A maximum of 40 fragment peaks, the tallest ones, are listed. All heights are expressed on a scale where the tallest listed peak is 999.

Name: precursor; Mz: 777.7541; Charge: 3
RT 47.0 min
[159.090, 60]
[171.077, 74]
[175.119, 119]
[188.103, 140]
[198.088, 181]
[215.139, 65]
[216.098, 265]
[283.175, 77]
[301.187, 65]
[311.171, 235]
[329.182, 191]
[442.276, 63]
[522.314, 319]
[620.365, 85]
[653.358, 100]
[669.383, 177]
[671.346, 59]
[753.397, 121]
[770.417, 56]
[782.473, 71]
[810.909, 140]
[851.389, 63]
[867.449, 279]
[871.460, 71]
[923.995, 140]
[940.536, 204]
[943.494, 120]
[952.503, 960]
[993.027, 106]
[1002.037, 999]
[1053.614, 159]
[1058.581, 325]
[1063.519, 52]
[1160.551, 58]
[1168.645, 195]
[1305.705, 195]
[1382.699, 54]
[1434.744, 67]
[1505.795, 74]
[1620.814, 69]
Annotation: y1 (175.119) | y4 (522.314) | y5 (669.383) | y6 (782.473) | y8 (940.536) | y9 (1053.614) | y10 (1168.645) | y11 (1305.705) | y11 2+ (653.358) | y12 (1434.744) | y13 (1505.795) | y13 2+ (753.397) | y14 (1620.814) | y14 2+ (810.909) | y15 2+ (867.449) | y16 2+ (923.995) | y17 2+ (952.503) | y18 2+ (1002.037) | y19 2+ (1058.581) | b2 (216.098) | b3 (329.182) | y17-H2O 2+ (943.494) | y18-H2O 2+ (993.027) | b2-H2O (198.088) | b3-H2O (311.171) | a2 (188.103) | a3 (301.187) | int TI (215.139)
Peptide: NTIVGILDAEHDLGTLFPIHR
Estimated confidence: 99%
Other contenders: n/a
Mods: none; Formula: C105H167N29O31; Precursor error: +0.9 ppm; Share of listed intensity explained: 89%; Cleavages seen: 16 of 20; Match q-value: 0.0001

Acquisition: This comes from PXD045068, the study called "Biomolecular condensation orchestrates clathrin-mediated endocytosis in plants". The origin of the sample is Arabidopsis thaliana. Proteolysis: trypsin. Which instrument? Q Exactive.